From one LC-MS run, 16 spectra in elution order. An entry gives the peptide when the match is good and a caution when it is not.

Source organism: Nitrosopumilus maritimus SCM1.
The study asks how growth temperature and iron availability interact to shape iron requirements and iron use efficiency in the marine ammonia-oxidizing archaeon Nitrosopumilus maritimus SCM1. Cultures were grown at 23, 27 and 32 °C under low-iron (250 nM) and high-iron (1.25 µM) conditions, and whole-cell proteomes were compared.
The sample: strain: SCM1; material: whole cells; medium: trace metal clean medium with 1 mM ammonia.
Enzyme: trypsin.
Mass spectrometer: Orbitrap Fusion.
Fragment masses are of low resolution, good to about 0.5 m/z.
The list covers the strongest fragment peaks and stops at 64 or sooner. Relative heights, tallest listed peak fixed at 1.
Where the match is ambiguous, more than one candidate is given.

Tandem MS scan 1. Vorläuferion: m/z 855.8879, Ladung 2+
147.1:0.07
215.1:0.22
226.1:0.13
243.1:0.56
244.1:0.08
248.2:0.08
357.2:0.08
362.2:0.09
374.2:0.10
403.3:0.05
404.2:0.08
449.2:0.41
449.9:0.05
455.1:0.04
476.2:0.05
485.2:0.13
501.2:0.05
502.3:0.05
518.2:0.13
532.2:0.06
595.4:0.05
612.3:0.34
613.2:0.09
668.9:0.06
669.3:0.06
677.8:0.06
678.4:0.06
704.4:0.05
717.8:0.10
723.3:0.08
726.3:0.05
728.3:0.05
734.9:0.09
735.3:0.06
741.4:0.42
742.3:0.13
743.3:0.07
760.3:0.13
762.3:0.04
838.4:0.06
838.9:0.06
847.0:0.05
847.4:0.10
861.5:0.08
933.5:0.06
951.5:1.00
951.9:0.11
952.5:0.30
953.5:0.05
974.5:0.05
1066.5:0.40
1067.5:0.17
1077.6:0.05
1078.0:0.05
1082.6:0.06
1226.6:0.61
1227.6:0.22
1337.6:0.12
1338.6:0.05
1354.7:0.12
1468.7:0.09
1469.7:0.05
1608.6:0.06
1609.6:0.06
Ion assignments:
147.1,y1
215.1,a2
226.1,b2-NH3
243.1,b2
248.2,y2
357.2,b3
362.2,y3
449.2,y4
476.2,y8++
485.2,b4
595.4,y5-NH3
612.3,y5
613.2,y5 isotope
668.9,y11-H2O++
677.8,y11++
723.3,y6-H2O
734.9,y12++
741.4,y6
760.3,b6
847.0,precursor-H2O++
933.5,y8-H2O
951.5,y8
1066.5,y9
1067.5,y9 isotope
1082.6,b9-NH3
1226.6,y10
1227.6,y10 isotope
1337.6,y11-NH3
1338.6,y11-NH3 isotope
1354.7,y11
1468.7,y12
1469.7,y12 isotope
Call: LENQC(cam)DPIEYSNTK
Confidence: confident, 99%
Other candidates: none in contention
Elemental formula: C71H111N19O28S | Source protein: PfkB domain protein (Nmar_0922, A9A2A7) | Organism: Nitrosopumilus maritimus | Neutral mass: 1709.761 Da | Residues whose order the peaks leave open: L1-E2, P7-I8

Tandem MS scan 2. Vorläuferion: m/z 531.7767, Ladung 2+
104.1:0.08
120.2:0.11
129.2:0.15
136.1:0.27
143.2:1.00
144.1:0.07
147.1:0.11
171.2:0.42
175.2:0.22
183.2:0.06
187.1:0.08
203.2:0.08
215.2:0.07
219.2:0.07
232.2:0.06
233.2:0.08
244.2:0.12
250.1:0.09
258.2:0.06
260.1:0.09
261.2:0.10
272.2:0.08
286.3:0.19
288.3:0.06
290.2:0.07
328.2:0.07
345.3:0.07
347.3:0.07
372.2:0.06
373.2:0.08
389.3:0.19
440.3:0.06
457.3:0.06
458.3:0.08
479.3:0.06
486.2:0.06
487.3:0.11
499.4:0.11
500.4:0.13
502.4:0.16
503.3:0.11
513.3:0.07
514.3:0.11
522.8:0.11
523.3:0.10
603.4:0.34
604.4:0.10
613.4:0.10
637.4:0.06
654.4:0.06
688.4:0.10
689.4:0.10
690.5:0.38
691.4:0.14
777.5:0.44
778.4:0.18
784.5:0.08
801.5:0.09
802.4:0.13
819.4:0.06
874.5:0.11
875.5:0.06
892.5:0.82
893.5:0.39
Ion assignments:
143.2,a2
171.2,b2
175.2,y1
258.2,a3
272.2,y2-H2O
286.3,b3
290.2,y2
345.3,a4
372.2,y3-NH3
373.2,b4
389.3,y3
502.4,y4
522.8,precursor-H2O++
603.4,y5
604.4,y5 isotope
690.5,y6
691.4,y6 isotope
777.5,y7
778.4,y7 isotope
874.5,y8-H2O
892.5,y8
893.5,y8 isotope
Call: GLDSSTLVDR
Confidence: confident, 99%
Other candidates: none in contention
Elemental formula: C43H75N13O18 | Source protein: Tyr recombinase domain-containing protein (Nmar_1377, A9A2N4) | Organism: Nitrosopumilus maritimus | Neutral mass: 1061.539 Da | Residues whose order the peaks leave open: G1-L2

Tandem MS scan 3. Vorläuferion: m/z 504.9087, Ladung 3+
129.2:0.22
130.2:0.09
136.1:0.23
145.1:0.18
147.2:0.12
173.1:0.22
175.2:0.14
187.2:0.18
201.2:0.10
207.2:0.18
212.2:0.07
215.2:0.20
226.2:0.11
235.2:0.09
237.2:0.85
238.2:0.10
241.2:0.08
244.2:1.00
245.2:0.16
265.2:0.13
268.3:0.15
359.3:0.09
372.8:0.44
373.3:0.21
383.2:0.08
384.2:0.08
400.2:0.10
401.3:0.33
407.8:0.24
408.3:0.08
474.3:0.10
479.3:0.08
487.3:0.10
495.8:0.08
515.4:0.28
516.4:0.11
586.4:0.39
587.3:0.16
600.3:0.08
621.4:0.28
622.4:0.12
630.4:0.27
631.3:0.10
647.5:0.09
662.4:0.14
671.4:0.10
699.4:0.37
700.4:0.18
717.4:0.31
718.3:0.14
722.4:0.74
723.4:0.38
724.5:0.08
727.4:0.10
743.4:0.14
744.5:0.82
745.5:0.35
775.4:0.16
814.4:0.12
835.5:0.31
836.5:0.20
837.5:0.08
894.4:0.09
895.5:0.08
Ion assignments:
175.2,y1
187.2,b2
201.2,y3++
359.3,y6++
383.2,y3-H2O
384.2,y3-NH3
401.3,y3
407.8,y7++
515.4,y4
516.4,y4 isotope
586.4,b5
587.3,b5 isotope
630.4,y5
631.3,y5 isotope
699.4,b6
700.4,b6 isotope
717.4,y6
718.3,y6 isotope
814.4,y7
Call: VSHFDIPSDNPER
Confidence: confident, 99%
Other candidates: none in contention
Elemental formula: C65H97N19O23 | Source protein: Glyoxalase (Nmar_0233, A9A301) | Organism: Nitrosopumilus maritimus | Neutral mass: 1511.704 Da | Residues whose order the peaks leave open: V1-S2, H3-D5, P11-E12

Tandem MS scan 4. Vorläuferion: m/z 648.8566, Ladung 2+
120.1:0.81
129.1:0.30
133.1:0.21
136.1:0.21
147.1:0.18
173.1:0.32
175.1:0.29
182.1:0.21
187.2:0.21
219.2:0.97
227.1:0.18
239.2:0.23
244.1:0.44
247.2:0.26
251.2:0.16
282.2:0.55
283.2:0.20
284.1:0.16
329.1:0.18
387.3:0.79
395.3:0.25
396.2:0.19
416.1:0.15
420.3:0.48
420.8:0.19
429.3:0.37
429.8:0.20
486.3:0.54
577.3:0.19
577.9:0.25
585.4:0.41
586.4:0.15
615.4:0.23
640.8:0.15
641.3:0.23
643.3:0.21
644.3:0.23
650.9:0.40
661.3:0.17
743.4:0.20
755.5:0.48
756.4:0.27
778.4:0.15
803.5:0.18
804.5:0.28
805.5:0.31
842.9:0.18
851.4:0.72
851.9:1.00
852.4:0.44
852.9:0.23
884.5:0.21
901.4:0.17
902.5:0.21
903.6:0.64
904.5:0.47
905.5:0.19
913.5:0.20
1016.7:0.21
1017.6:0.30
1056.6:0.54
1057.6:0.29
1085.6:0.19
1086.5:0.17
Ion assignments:
175.1,y1
282.2,b3
395.3,b4
803.5,y8
884.5,y9-H2O
902.5,y9
Call: SGHIVNLSSVAGR
Confidence: probable, 90%
Other candidates: none in contention
Elemental formula: C54H93N19O18 | Source protein: Short-chain dehydrogenase/reductase SDR (Nmar_1786, A9A3Y2) | Organism: Nitrosopumilus maritimus | Neutral mass: 1295.699 Da | Residues whose order the peaks leave open: S1-H3, N6-G12

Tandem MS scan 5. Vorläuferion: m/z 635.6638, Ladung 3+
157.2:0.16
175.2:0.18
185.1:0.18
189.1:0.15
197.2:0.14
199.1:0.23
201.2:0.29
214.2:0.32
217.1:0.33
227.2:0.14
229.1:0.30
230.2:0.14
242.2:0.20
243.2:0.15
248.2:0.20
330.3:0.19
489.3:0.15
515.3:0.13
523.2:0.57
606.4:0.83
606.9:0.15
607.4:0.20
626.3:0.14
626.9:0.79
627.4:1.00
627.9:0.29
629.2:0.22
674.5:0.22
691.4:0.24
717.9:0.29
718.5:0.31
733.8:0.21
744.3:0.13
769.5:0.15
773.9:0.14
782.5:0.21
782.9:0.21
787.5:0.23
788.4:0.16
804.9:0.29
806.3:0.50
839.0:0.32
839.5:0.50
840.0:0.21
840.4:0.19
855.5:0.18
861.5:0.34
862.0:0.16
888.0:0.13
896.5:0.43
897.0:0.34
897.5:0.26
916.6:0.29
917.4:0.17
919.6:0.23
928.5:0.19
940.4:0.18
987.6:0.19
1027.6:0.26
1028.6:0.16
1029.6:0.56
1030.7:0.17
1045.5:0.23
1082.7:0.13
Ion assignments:
201.2,a2
229.1,b2
248.2,y2
489.3,b9++
717.9,y13++
782.5,y14++
839.0,y15++
896.5,y16++
928.5,y8
1027.6,y9
1028.6,y9 isotope
Call: IDLEGNVHVTHVIDDTK
Confidence: probable, 90%
Other candidates: none in contention
Elemental formula: C82H133N23O29 | Source protein: Uncharacterized protein (Nmar_1741, A9A2W0) | Organism: Nitrosopumilus maritimus | Neutral mass: 1903.970 Da | Residues whose order the peaks leave open: G5-H8, T10-D15, T16-K17

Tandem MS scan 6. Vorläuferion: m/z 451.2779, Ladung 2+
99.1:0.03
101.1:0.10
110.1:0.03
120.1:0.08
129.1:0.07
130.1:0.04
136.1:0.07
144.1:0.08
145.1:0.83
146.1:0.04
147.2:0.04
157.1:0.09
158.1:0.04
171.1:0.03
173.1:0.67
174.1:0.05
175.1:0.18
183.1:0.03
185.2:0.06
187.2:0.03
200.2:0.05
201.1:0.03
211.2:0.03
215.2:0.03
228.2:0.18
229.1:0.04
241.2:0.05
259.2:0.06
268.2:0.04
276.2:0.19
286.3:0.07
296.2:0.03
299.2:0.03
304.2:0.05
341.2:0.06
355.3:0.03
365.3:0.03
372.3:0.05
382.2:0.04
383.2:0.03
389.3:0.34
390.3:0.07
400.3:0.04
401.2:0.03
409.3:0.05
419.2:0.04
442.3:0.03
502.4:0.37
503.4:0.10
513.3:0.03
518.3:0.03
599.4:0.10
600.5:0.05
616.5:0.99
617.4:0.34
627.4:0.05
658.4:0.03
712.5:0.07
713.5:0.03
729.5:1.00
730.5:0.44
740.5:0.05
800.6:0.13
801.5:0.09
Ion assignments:
145.1,a2
157.1,y1-H2O
173.1,b2
175.1,y1
259.2,y2-NH3
268.2,b3-H2O
276.2,y2
286.3,b3
382.2,b4-H2O
389.3,y3
390.3,y3 isotope
400.3,b4
502.4,y4
503.4,y4 isotope
513.3,b5
599.4,y5-NH3
600.5,y5-NH3 isotope
616.5,y5
617.4,y5 isotope
712.5,y6-NH3
713.5,y6-NH3 isotope
729.5,y6
730.5,y6 isotope
800.6,y7
Call: TALNLLTR
Confidence: confident, 99%
Other candidates: none in contention
Elemental formula: C39H72N12O12 | Source protein: Nicotinate-nucleotide pyrophosphorylase [carboxylating] (Nmar_1237, A9A1F4) | Organism: Nitrosopumilus maritimus | Neutral mass: 900.541 Da | Residues whose order the peaks leave open: none

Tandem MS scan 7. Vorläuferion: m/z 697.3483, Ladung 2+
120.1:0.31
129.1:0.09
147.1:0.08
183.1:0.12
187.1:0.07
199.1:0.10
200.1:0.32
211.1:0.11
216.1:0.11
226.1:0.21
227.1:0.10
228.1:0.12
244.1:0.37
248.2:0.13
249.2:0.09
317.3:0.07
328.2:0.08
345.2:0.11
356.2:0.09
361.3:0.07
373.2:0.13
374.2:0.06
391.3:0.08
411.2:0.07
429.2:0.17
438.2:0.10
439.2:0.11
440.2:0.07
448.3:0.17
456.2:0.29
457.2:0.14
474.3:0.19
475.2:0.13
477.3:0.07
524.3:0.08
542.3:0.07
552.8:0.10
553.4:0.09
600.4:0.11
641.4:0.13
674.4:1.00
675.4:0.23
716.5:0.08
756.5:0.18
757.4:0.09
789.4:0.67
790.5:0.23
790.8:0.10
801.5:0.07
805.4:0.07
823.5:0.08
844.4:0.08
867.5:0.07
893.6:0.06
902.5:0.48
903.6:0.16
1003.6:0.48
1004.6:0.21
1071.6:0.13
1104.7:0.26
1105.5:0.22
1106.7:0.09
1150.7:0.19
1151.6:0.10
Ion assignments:
120.1,Imm-F
129.1,y1-H2O
147.1,y1
216.1,a2
226.1,b2-H2O
244.1,b2
248.2,y2
361.3,y3
373.2,b3-H2O
391.3,b3
448.3,y4
474.3,b4-H2O
674.4,y6
675.4,y6 isotope
789.4,y7
790.5,y7 isotope
902.5,y8
903.6,y8 isotope
1003.6,y9
1004.6,y9 isotope
1150.7,y10
1151.6,y10 isotope
Call: ENFTIDPESITK
Confidence: confident, 99%
Other candidates: none in contention
Elemental formula: C61H96N14O23 | Source protein: Glutamine--scyllo-inositol transaminase (Nmar_1748, A9A2W7) | Organism: Nitrosopumilus maritimus | Neutral mass: 1392.682 Da | Residues whose order the peaks leave open: E1-N2, P7-E8

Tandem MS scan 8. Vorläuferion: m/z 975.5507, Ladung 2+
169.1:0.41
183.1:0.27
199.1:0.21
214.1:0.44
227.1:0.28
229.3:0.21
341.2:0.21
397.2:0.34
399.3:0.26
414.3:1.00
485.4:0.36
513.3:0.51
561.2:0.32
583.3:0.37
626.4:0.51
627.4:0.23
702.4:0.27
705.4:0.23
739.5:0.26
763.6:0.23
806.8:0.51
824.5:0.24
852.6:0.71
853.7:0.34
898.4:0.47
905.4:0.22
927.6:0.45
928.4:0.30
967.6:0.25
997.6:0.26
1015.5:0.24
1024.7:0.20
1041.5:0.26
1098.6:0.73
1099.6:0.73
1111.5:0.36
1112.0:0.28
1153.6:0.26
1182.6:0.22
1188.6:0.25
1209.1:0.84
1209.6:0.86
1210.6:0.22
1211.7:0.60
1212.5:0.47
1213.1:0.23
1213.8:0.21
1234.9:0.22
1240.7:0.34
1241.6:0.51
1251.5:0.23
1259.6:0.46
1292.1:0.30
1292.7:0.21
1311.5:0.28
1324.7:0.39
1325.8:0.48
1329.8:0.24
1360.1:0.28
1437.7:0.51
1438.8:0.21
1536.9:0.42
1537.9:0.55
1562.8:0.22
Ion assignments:
397.2,b4-NH3
414.3,y4 or b4
485.4,y5
513.3,b5
626.4,b6
627.4,b6 isotope
739.5,b7
824.5,y16-H2O++ or a8
852.6,b8
853.7,b8 isotope
927.6,y9
928.4,y9 isotope
1041.5,y10
1098.6,y11
1211.7,y12
1212.5,y12 isotope
1324.7,y13
1437.7,y14
1438.8,y14 isotope
1536.9,y15
Call: KVGEVILLGNPEESAPLGK
Confidence: confident, 99%
Other candidates: none in contention
Elemental formula: C87H148N22O28 | Source protein: Zinc-ribbon domain-containing protein (Nmar_0209, A9A2X7) | Organism: Nitrosopumilus maritimus | Neutral mass: 1949.087 Da | Residues whose order the peaks leave open: K1-E4, P11-S14, A15-K19

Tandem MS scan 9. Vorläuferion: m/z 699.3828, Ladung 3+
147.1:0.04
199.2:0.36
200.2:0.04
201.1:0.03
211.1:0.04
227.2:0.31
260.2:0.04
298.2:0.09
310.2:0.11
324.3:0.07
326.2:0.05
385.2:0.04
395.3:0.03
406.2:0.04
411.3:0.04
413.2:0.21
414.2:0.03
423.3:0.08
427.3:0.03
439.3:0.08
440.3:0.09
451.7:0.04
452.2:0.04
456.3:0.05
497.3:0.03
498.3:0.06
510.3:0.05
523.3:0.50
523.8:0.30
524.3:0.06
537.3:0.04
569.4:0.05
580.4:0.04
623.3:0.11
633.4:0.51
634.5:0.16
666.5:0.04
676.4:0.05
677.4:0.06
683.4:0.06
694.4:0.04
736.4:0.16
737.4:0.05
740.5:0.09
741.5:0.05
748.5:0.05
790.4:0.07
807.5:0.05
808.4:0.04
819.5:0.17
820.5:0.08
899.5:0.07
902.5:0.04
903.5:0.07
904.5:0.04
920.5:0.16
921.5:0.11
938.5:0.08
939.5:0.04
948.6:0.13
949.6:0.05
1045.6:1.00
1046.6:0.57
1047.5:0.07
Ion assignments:
147.1,y1
199.2,a2
227.2,b2
298.2,b3
310.2,y2
423.3,y3
427.3,b4
498.3,b5
523.3,y9++
569.4,b6
633.4,y5
634.5,y5 isotope
683.4,b7
740.5,b8
741.5,b8 isotope
748.5,y6
819.5,y7
920.5,b10-H2O
921.5,b10-H2O isotope
938.5,b10
939.5,b10 isotope
948.6,y8
949.6,y8 isotope
1045.6,y9
1046.6,y9 isotope
Call: IIAEAANGPTLPEADPIIYK
Confidence: confident, 99%
Other candidates: none in contention
Elemental formula: C96H154N22O30 | Source protein: Glutamate dehydrogenase (Nmar_1312, A9A2G9) | Organism: Nitrosopumilus maritimus | Neutral mass: 2095.127 Da | Residues whose order the peaks leave open: P9-T10, P16-I17

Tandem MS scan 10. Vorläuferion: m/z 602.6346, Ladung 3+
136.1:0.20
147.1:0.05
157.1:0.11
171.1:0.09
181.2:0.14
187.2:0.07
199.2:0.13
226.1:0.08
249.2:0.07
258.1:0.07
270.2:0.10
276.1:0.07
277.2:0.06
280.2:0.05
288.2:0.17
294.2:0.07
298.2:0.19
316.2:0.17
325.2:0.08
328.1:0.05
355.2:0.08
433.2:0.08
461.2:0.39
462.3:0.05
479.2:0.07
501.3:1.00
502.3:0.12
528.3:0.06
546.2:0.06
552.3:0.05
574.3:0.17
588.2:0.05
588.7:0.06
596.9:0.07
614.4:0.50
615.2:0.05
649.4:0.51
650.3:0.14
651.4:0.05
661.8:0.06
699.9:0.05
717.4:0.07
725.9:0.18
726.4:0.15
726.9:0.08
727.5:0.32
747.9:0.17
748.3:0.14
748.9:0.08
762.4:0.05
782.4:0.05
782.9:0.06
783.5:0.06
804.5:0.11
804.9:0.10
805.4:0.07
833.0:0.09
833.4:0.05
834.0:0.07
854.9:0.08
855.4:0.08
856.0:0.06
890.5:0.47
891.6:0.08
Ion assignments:
147.1,a2
157.1,b2-H2O or y1-H2O
258.1,b3-H2O
276.1,b3
433.2,y3-H2O
552.3,y4
649.4,y5
650.3,y5 isotope
762.4,y6
Call: SSTAVGTPDDIIPTFER
Confidence: probable, 90%
Other candidates: none in contention
Elemental formula: C78H124N20O29 | Source protein: Luciferase family protein (Nmar_1109, A9A4M7) | Organism: Nitrosopumilus maritimus | Neutral mass: 1804.882 Da | Residues whose order the peaks leave open: S1-T3, A4-I11, T14-R17

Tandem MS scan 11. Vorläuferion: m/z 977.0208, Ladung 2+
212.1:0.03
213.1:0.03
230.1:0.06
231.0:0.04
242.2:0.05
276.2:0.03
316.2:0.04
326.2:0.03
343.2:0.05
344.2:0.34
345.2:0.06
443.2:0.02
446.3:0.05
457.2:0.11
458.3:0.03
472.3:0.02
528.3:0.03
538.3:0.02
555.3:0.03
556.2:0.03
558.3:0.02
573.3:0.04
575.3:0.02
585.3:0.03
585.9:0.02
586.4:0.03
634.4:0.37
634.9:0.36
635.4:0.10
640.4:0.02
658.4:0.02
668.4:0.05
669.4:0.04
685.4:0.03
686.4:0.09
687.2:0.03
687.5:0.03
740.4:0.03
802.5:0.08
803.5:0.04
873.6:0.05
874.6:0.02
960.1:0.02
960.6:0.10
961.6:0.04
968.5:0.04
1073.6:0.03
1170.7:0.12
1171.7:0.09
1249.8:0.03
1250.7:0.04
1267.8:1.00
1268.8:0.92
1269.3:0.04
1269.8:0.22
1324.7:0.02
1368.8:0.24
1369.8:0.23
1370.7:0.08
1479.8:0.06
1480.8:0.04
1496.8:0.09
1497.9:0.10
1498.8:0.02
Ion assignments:
213.1,b2-H2O
276.2,y2
316.2,a3
326.2,b3-H2O
344.2,b3
446.3,y4
457.2,b4
458.3,b4 isotope
558.3,y5-NH3
575.3,y5
585.3,b5
585.9,y12++
634.4,y13++
658.4,a6
668.4,b6-H2O
686.4,b6
802.5,y8
803.5,y8 isotope
873.6,y9
874.6,y9 isotope
960.6,y10
961.6,y10 isotope
1073.6,y11
1170.7,y12
1171.7,y12 isotope
1249.8,y13-H2O
1250.7,y13-NH3
1267.8,y13
1268.8,y13 isotope
1368.8,y14
1369.8,y14 isotope
1496.8,y15
1497.9,y15 isotope
Call: DDIIQTPPLSAGGLEGITR
Confidence: confident, 99%
Other candidates: none in contention
Elemental formula: C84H141N23O30 | Source protein: Branched-chain-amino-acid aminotransferase (ilvE, A9A1W7) | Organism: Nitrosopumilus maritimus | Neutral mass: 1952.027 Da | Residues whose order the peaks leave open: D1-I3, G12-L14, G16-I17, T18-R19

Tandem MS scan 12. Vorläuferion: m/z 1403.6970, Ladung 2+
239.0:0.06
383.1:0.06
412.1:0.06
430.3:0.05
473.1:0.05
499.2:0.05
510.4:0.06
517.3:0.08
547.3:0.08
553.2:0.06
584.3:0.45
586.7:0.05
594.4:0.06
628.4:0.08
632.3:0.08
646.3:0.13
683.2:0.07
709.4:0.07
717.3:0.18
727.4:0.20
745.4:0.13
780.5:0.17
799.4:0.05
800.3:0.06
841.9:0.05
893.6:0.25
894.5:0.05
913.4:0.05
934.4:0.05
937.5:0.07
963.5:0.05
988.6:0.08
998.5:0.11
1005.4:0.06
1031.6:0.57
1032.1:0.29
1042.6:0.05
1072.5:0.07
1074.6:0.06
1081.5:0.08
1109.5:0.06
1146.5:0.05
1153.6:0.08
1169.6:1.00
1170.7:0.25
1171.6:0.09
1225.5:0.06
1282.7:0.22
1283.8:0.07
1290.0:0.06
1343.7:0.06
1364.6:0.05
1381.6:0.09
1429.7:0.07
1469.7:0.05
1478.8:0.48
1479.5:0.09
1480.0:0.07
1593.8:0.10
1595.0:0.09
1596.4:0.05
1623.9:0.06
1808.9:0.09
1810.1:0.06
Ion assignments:
510.4,y4
628.4,b7-H2O
646.3,b7
717.3,a8
727.4,b8-H2O
745.4,b8
998.5,b11
1031.6,y19++
1072.5,y9
1109.5,y21++
1169.6,y10
1170.7,y10 isotope
1282.7,y11
1283.8,y11 isotope
1364.6,y12-NH3
1381.6,y12
1478.8,y13
1593.8,y14
1595.0,y14 isotope
1808.9,y16
1810.1,y16 isotope
Call: LDSASDGVPGVSQDPVLPGETFQYSLK
Confidence: confident, 99%
Other candidates: none in contention
Elemental formula: C124H192N30O44 | Source protein: Multicopper oxidase type 3 (Nmar_1136, A9A4Q4) | Organism: Nitrosopumilus maritimus | Neutral mass: 2805.379 Da | Residues whose order the peaks leave open: L1-D6, P9-V11, S12-Q13, G19-Q23, Y24-K27

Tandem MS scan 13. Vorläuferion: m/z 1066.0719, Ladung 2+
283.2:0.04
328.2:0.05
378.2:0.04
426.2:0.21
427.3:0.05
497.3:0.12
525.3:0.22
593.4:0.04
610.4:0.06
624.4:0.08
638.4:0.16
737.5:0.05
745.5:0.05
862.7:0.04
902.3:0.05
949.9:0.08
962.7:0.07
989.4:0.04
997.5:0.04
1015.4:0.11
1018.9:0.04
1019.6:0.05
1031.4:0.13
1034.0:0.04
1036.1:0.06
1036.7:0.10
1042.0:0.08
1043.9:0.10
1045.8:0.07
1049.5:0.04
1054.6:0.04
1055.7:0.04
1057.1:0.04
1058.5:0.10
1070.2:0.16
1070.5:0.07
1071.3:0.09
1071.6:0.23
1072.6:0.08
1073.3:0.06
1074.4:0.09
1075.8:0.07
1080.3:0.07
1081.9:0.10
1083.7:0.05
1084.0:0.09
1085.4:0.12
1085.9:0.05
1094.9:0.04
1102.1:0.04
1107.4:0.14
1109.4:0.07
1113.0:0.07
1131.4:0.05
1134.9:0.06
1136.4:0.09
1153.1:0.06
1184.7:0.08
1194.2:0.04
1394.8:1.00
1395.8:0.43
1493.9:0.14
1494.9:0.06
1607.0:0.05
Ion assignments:
283.2,a2
426.2,b3
427.3,b3 isotope
497.3,a4
525.3,b4
610.4,a5
638.4,b5
737.5,b6
745.5,y6
1054.6,y9-NH3
1057.1,precursor-H2O++
1071.6,y9
1072.6,y9 isotope
1184.7,y10
1394.8,y12
1395.8,y12 isotope
1493.9,y13
1494.9,y13 isotope
1607.0,y14
Call: FYDVIVPLLPNDIQDEIK
Confidence: probable, 90%
Other candidates: none in contention
Elemental formula: C100H155N21O30 | Source protein: Copper amine oxidase-like protein (Nmar_0471, A9A181) | Organism: Nitrosopumilus maritimus | Neutral mass: 2130.129 Da | Residues whose order the peaks leave open: F1-D3, P7-L8, P10-D12, I13-K18

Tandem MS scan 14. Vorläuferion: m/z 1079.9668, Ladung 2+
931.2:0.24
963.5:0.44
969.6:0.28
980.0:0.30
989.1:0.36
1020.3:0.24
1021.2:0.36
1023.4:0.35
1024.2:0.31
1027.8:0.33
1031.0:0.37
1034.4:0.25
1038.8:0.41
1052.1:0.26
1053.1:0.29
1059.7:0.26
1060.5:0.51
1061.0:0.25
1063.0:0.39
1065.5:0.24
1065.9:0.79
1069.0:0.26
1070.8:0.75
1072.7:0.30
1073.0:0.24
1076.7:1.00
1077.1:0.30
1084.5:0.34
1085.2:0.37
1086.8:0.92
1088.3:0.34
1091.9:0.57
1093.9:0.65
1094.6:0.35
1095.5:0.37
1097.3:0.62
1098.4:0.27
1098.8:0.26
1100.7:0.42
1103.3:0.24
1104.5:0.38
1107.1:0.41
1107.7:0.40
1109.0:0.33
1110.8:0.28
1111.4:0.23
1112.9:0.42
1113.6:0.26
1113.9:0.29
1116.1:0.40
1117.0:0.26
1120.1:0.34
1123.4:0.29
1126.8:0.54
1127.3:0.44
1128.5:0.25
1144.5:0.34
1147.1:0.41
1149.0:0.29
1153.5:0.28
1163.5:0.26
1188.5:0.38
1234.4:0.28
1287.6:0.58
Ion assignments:
1070.8,precursor-H2O++
1188.5,y9
1287.6,y10
Call: GDIEDENVVDDVMNYFER
Confidence: possible, 60%
Other candidates: none in contention
Neutral mass: 2157.919 Da

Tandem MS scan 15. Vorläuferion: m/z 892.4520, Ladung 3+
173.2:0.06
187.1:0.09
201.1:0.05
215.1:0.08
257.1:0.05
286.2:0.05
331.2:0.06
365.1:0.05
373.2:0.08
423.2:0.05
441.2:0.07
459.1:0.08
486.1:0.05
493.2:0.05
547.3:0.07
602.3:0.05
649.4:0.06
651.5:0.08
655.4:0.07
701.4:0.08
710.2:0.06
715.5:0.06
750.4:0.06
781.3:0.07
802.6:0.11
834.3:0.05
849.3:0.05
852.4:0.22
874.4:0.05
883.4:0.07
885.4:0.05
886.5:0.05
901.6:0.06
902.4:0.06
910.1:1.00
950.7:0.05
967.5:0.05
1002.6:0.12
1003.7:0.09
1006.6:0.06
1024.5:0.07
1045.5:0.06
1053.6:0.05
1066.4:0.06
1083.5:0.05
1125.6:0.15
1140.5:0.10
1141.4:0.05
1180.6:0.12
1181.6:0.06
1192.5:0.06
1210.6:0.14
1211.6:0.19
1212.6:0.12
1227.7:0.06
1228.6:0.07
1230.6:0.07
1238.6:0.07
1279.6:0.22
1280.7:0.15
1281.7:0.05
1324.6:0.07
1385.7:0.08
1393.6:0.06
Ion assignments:
187.1,b2
602.3,y5
701.4,b8
715.5,y6
802.6,y7
883.4,y8-H2O
901.6,y8
1002.6,y9
1003.7,y9 isotope
1083.5,b12-H2O
1230.6,y11
1279.6,y25-H2O++
Call: VSGGSSIIGDDLSQEDITVSIQDAIR
Confidence: probable, 90%
Other candidates: none in contention
Elemental formula: C111H187N31O45 | Source protein: Fructose-bisphosphate aldolase (Nmar_1078, A9A4J6) | Organism: Nitrosopumilus maritimus | Neutral mass: 2674.334 Da | Residues whose order the peaks leave open: V1-S2, G3-I8, G9-E15, D16-I17, Q22-R26

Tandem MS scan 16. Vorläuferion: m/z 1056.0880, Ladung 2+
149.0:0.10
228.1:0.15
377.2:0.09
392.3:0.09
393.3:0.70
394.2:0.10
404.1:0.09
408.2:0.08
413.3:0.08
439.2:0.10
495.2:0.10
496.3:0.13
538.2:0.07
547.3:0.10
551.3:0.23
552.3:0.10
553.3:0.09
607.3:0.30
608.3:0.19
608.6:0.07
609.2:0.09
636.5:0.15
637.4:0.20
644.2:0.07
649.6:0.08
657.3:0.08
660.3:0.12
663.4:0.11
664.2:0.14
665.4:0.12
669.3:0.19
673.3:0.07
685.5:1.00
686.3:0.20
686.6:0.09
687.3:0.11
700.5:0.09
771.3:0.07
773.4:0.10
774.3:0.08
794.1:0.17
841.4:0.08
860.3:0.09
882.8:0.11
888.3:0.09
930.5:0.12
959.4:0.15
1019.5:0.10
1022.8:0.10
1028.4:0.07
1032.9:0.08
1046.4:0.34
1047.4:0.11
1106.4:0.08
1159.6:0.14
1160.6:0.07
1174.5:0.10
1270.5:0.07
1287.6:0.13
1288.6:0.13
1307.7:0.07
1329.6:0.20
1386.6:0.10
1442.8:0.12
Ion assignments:
228.1,b2
538.2,b6-H2O
669.3,b7
930.5,y8
1329.6,y12
1442.8,y13
Call: NLALSGIISVNVPSEEIVEK
Confidence: possible, 60%
Other candidates: none in contention
Neutral mass: 2110.161 Da